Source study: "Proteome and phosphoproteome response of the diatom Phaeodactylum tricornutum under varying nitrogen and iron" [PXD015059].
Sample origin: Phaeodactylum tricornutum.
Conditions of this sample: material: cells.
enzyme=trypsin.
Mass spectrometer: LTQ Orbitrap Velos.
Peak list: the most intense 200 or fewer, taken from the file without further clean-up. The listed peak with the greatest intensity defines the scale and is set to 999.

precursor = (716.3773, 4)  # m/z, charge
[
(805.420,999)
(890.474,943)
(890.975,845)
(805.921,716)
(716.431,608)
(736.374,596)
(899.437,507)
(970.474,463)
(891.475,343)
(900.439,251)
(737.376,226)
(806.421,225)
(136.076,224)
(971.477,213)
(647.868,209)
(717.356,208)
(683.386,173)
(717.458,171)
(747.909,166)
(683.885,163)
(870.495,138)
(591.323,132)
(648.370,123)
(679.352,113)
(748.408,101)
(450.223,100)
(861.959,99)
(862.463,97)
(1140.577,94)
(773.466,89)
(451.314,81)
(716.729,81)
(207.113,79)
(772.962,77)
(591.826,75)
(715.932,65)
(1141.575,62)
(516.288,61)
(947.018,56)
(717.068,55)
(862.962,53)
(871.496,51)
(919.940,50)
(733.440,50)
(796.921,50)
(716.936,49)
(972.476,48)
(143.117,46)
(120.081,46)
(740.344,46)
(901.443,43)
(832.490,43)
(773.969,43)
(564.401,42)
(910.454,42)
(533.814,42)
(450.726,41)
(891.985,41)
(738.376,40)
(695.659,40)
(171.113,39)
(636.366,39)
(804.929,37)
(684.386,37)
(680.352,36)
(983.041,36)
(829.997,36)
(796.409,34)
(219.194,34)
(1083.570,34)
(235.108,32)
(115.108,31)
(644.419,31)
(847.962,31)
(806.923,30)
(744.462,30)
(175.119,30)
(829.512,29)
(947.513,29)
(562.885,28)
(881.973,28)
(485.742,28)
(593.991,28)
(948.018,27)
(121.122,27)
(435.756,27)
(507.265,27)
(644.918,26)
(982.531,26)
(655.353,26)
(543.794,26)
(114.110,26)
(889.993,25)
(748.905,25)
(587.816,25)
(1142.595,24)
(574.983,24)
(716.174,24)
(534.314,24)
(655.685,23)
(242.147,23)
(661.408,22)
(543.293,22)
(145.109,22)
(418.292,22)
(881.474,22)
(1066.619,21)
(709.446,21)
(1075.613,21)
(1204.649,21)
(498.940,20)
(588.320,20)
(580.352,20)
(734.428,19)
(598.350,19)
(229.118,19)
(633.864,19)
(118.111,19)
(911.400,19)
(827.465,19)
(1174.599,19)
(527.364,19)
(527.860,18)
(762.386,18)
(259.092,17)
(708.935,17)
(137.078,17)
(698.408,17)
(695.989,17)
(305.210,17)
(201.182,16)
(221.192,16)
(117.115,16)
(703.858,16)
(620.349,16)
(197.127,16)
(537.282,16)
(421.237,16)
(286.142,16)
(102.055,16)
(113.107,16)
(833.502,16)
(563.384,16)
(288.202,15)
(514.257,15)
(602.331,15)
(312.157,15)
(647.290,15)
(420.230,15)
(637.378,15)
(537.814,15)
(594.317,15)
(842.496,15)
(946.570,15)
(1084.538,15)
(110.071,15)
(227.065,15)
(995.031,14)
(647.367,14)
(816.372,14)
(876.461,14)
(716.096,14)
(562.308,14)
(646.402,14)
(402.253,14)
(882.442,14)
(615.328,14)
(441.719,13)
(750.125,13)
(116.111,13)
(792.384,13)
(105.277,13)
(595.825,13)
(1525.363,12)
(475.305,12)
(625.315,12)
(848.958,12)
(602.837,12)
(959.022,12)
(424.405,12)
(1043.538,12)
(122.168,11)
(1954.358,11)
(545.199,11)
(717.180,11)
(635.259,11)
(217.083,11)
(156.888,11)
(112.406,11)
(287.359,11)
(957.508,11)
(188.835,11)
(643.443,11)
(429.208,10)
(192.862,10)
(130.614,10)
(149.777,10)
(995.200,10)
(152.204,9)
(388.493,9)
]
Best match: (+304.21)-SDILHPVDIAEDIGIAYGYNNIR
Assignment confidence: 99%
Share of listed intensity explained: 73% | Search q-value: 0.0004 | From protein: phenylalanine--tRNA ligase (PHATRDRAFT_27709, B7G0G3) | Protein positions: 373-395 | Stretches of unproven order: S1-D2, P6-V7
Fragment matches: {"102.055": "E immonium", "110.071": "H immonium", "113.107": "reporter ion", "114.110": "reporter ion", "115.108": "reporter ion", "116.111": "reporter ion", "117.115": "reporter ion", "118.111": "reporter ion", "121.122": "reporter ion", "136.076": "Y immonium", "137.078": "Y immonium M+1", "143.117": "int. IG-CO", "171.113": "int. IG", "175.119": "y1", "197.127": "int. PV", "207.113": "int. AY-CO", "229.118": "int. DI", "235.108": "int. AY", "286.142": "int. DIG", "288.202": "y2", "305.210": "intact tag", "312.157": "int. PVD", "435.756": "b5++", "450.223": "y7++", "450.726": "y7++ M+1", "485.742": "y8++", "507.265": "b2", "516.288": "y4", "533.814": "b7++", "534.314": "b7++ M+1", "591.323": "b8++", "591.826": "b8++ M+1", "620.349": "b3", "625.315": "int. PVDIAE", "647.868": "b9++", "648.370": "b9++ M+1", "679.352": "y5", "680.352": "y5 M+1", "683.386": "b10++", "683.885": "b10++ M+1", "684.386": "b10++ M+2", "733.440": "b4", "736.374": "y6", "737.376": "y6 M+1", "738.376": "y6 M+2", "747.909": "b11++", "748.408": "b11++ M+1", "748.905": "b11++ M+2", "796.409": "b12-H2O++", "805.420": "b12++", "805.921": "b12++ M+1", "806.421": "b12++ M+2", "806.923": "b12++ M+3", "861.959": "b13++", "862.463": "b13++ M+1", "862.962": "b13++ M+2", "870.495": "b5", "871.496": "b5 M+1", "881.474": "b14-H2O++", "881.973": "b14-H2O++ M+1", "890.474": "b14++", "890.975": "b14++ M+1", "891.475": "b14++ M+2", "899.437": "y7", "900.439": "y7 M+1", "901.443": "y7 M+2", "947.018": "b15++", "947.513": "b15++ M+1", "948.018": "b15++ M+2", "970.474": "y8", "971.477": "y8 M+1", "972.476": "y8 M+2", "982.531": "b16++", "983.041": "b16++ M+1", "1066.619": "b7", "1140.577": "y10", "1141.575": "y10 M+1"}